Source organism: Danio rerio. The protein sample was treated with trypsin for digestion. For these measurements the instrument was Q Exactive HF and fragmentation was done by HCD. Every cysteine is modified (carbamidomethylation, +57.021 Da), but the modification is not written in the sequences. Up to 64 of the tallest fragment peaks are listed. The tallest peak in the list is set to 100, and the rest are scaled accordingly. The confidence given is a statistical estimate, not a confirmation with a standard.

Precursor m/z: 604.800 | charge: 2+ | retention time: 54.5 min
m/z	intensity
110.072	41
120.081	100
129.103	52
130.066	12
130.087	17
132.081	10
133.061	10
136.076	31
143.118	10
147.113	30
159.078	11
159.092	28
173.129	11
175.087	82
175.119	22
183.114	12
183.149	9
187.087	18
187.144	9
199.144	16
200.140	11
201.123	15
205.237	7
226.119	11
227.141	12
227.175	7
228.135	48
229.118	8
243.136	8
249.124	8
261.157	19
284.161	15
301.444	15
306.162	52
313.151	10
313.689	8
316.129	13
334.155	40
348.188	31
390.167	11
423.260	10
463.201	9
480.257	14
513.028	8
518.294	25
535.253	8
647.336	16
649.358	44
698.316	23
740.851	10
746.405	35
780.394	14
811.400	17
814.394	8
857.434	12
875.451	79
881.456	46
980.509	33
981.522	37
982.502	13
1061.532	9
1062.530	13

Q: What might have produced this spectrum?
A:
* FWEVEGISNK (high)

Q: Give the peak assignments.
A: 147.11 -> y1 | 261.16 -> y2 | 348.19 -> y3 | 518.29 -> y5 | 647.34 -> y6 | 746.41 -> y7 | 875.45 -> y8 | 1061.53 -> y9 | 334.16 -> b2 | 463.20 -> b3 | 129.10 -> y1-H2O | 130.09 -> y1-NH3 | 857.43 -> y8-H2O | 306.16 -> a2 | 120.08 -> immonium F | 159.09 -> immonium W

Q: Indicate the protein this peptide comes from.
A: Alkylglycerol monooxygenase (agmo, Q6NYE4), residues 284 to 293.

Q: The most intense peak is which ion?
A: m/z 120.081 corresponds to immonium F, i.e. the immonium ion of phenylalanine.